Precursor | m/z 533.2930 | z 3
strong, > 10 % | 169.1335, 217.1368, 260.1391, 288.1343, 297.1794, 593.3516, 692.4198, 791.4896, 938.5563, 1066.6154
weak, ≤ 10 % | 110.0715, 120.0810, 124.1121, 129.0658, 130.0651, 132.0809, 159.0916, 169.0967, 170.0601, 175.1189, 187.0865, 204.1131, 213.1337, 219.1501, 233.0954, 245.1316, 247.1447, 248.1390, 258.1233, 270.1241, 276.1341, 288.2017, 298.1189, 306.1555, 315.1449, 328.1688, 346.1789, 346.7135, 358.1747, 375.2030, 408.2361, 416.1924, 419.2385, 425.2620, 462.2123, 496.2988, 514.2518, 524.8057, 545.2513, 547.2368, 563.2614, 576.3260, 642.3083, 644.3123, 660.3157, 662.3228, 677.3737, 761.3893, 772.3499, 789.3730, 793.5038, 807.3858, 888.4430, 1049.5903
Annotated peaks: {"y1+ +R": 175.1189, "y2+ +L": 288.2017, "y3+ +H": 425.2620, "y3++": 213.1337, "y4+ +A": 496.2988, "y5+ +P": 593.3516, "y5++": 297.1794, "y6+ +V": 692.4198, "y6++": 346.7135, "y7+ +V": 791.4896, "y8+ +F": 938.5563, "y9+ +Q": 1066.6154, "y11++ +TW": 677.3737, "b2+ +LM": 245.1316, "b3+ +T": 346.1789, "b5+ +WQ": 660.3157, "b6+ +F": 807.3858, "y3-NH3+": 408.2361, "y5-NH3+": 576.3260, "y9-NH3+": 1049.5903, "b3-H2O+": 328.1688, "b4-H2O+": 514.2518, "b5-H2O+": 642.3083, "b6-H2O+": 789.3730, "b7-H2O+": 888.4430, "a2+": 217.1368, "internal-PA": 169.0967, "internal-FV-CO": 219.1501, "internal-MT": 233.0954, "internal-FV": 247.1447, "internal-QF-CO": 248.1390, "internal-TW-CO": 260.1391, "internal-TW-H2O": 270.1241, "internal-QF": 276.1341, "internal-TW": 288.1343, "internal-PAH": 306.1555, "internal-WQ": 315.1449, "internal-QFV": 375.2030, "internal-TWQ": 416.1924, "internal-PAHL": 419.2385, "internal-WQF": 462.2123, "internal-MTWQ": 547.2368, "internal-TWQF": 563.2614, "immonium H": 110.0715, "immonium F": 120.0810, "immonium W": 159.0916}
Suggested sequence: LMTWQFVVPAHLR
Estimated confidence: 99%
Elemental formula: C76H116N20O16S | Precursor mass error: -1.7 ppm | Matched intensity: 84% | Cleavages seen: 11 of 12 | Protein match: CUB domain-containing protein 1 (CDCP1, Q9H5V8)

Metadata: Species of origin: Homo sapiens. These are HCD spectra.